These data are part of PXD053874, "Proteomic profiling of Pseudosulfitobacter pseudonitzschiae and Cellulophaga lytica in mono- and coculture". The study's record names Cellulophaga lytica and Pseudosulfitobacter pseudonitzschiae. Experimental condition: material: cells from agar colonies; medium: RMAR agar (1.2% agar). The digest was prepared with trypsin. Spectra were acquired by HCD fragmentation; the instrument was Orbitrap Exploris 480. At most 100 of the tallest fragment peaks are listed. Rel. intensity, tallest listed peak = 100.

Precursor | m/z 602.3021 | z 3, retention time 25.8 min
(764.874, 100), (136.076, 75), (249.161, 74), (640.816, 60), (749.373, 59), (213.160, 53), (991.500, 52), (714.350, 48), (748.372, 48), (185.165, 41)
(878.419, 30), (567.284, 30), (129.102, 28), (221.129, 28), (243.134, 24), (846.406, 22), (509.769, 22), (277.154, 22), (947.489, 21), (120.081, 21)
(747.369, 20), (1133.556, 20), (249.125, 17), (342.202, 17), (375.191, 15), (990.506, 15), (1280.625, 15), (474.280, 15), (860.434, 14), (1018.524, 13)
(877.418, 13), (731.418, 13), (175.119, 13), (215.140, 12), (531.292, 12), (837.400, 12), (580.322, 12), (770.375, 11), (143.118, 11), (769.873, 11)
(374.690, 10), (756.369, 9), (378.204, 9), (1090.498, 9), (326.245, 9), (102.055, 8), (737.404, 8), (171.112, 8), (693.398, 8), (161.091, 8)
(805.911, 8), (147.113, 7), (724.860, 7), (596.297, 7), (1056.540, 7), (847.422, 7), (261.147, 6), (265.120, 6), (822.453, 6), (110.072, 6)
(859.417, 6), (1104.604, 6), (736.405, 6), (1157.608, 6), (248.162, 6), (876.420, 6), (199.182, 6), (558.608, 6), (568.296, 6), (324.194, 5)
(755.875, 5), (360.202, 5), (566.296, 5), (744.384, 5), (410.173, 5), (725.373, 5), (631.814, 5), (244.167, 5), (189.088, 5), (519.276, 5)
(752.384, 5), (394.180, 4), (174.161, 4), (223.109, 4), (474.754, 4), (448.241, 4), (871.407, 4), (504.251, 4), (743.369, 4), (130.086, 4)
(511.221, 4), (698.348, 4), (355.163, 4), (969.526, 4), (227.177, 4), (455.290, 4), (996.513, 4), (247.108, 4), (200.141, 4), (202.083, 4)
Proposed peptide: LYTFFDASEEKGNKR, 99%
Mods: none; Intensity explained: 48%; Bond coverage: 10 of 14; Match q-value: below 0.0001; Precursor neutral mass: 1803.884 Da
Peaks accounted for: 102.055 imm. E, 120.081 imm. F, 136.076 imm. Y, 175.119 y1, 221.129 int TF-CO, 247.108 int YT-H2O, 249.125 int TF, 249.161 a2, 265.120 int YT, 277.154 b2, 378.204 b3, 410.173 int FFD, 474.280 y4, 509.769 y9²⁺, 511.221 int TFFD, 567.284 y10²⁺, 596.297 prec-H2O³⁺, 631.814 y11-H2O²⁺, 640.816 y11²⁺, 714.350 y12²⁺, 731.418 y6, 755.875 y13-H2O²⁺, 756.369 y13-NH3²⁺, 764.874 y13²⁺, 837.400 y14-H2O²⁺, 846.406 y14²⁺, 947.489 y8, 1018.524 y9, 1133.556 y10, 1280.625 y11